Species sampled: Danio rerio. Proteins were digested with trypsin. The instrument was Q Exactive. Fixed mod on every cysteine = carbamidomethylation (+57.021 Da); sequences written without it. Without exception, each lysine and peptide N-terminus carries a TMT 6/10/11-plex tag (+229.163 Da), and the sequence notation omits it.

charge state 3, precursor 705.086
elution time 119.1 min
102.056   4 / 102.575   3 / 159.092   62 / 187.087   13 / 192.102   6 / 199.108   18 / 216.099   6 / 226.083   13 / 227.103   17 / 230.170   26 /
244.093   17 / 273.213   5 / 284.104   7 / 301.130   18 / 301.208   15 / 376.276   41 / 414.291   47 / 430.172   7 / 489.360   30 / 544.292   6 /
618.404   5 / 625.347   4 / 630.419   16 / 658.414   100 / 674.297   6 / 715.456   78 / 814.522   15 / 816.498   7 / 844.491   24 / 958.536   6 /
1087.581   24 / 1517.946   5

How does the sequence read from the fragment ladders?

Neutral precursor mass: 2112.236 Da, from m/z 705.086 at charge 3+.

y series from the C-terminal end, starting value H2O + H+ (19.018):
y1 376.276: +357.258 = K(+229.16)
y2 489.360: +113.084 = L/I
y3 618.404: +129.044 = E
y4 715.456: +97.052 = P
y5 814.522: +99.066 = V
Going from the last y ion to the whole peptide (MH+): 1298.72 = an unresolved gap

b ions, from the N-terminus, starting at a proton (1.007):
b1 301.208: +300.201 = A with the terminal +229.16
b2 414.291: +113.083 = L/I
b4 658.414: +244.123 = tentatively F + P, or L/I + M, order unknown
b5 844.491: +186.077 = W
b6 958.536: +114.045 = N
b7 1087.581: +129.045 = E

Given the precursor mass, the b ion at 1087.581 and the y ion at 814.522 break bonds that are 212.15 apart: tentatively L/I + V, order unknown

Result: AL(244.123 Da)WNE(212.15 Da)VPELK, incomplete where a mass is shown. Read L as L or I.

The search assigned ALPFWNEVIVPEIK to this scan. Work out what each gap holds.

PF accounts for the 244.123 gap (calc. 244.121).
VI accounts for the 212.15 gap (calc. 212.152).
Calculated mass 2112.239 Da; observed 2112.236 Da.

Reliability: 99%
Assigned peaks: 102.056 = immonium E, 159.092 = immonium W, 199.108 = int. PE-CO, 216.099 = int. NE-CO, 226.083 = int. NE-H2O, 227.103 = int. PE, 230.170 = tag ion, 244.093 = int. NE, 273.213 = a1, 301.130 = int. WN, 301.208 = b1, 376.276 = y1, 414.291 = b2, 430.172 = int. WNE, 489.360 = y2, 544.292 = int. LPFW, 618.404 = y3, 630.419 = a4, 658.414 = b4, 674.297 = int. PFWNE, 715.456 = y4, 814.522 = y5, 816.498 = a5, 844.491 = b5, 958.536 = b6, 1087.581 = b7